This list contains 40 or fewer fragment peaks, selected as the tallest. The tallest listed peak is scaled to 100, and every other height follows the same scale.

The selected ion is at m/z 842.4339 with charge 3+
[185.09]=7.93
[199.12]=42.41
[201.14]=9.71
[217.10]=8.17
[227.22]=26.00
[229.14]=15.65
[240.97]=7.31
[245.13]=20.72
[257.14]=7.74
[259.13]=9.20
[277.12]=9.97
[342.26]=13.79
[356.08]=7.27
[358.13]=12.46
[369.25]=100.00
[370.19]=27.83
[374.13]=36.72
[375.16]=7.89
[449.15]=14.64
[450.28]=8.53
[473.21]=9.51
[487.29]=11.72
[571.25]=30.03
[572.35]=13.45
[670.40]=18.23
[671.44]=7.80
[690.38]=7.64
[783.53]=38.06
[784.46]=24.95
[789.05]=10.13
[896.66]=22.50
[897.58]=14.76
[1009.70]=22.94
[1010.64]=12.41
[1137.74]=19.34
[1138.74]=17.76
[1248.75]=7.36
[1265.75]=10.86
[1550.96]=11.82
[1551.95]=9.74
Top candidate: ILDEEVFEGDIQQLLLVSDH(cam)R, 0.75
Neutral mass: 2524.280 Da
Peak annotations: y2(2+) 185.09 | a2 199.12 | b2 227.22 | b3 342.26 | y2 369.25 | y2+i 370.19 | y7(2+) 449.15 | y4 571.25 | y4+i 572.35 | y5 670.40 | y11(2+) 690.38 | y6 783.53 | y6+i 784.46 | y7 896.66 | y7+i 897.58 | y8 1009.70 | y8+i 1010.64 | y9 1137.74 | y10-17 1248.75 | y10 1265.75 | y13 1550.96 | y13+i 1551.95

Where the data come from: The proteins underwent trypsin digestion. Precursors were fragmented using HCD. Fragments were measured at unit resolution, so match them within 0.5 m/z.